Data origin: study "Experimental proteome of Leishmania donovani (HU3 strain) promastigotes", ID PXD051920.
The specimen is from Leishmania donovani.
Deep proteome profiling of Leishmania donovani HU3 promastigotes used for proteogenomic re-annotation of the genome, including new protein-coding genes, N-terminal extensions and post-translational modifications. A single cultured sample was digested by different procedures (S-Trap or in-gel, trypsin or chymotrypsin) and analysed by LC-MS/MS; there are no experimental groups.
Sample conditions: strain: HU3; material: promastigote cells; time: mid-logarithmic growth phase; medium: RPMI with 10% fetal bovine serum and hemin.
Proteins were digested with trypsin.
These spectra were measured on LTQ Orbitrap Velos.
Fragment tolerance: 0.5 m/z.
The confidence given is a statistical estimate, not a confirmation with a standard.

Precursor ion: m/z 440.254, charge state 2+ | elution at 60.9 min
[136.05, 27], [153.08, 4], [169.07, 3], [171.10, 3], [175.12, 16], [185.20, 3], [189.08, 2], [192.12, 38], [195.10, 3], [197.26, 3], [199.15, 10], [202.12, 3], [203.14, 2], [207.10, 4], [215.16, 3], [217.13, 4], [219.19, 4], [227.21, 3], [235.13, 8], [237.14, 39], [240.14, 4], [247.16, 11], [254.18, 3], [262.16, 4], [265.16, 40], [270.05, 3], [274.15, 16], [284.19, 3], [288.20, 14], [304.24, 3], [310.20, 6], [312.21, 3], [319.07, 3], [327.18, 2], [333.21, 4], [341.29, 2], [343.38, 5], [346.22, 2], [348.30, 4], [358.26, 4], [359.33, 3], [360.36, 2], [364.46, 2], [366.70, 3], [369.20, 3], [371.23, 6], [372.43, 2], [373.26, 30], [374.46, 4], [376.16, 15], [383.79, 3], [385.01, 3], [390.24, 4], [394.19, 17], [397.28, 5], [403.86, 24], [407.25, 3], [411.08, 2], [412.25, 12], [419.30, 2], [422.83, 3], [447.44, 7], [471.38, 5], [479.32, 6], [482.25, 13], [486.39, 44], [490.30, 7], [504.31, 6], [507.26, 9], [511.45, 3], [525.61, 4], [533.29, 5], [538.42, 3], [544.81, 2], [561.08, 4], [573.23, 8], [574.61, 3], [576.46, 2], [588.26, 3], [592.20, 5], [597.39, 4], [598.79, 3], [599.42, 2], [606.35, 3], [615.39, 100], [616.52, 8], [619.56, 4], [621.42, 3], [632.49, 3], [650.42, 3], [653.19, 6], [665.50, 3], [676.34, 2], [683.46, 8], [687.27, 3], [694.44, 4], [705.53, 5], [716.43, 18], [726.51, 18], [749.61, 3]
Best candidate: YTEIVVR [99%]
Chemical formula: C40H66N10O12
Theoretical neutral mass: 878.4862 Da
Matched intensity: 46%
Backbone bonds with an ion: 6 of 6
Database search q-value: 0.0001
Observed mass: 878.493 Da
Fragment assignments: y1 (175.12), y2 (274.15), y3 (373.26), y4 (486.39), y5 (615.39), y6 (716.43), b2 (265.16), b3 (394.19), b4 (507.26), b5 (606.35), y5-H2O (597.39), b2-H2O (247.16), b3-H2O (376.16), a2 (237.14), y3 M+1 (374.46), y5 M+1 (616.52)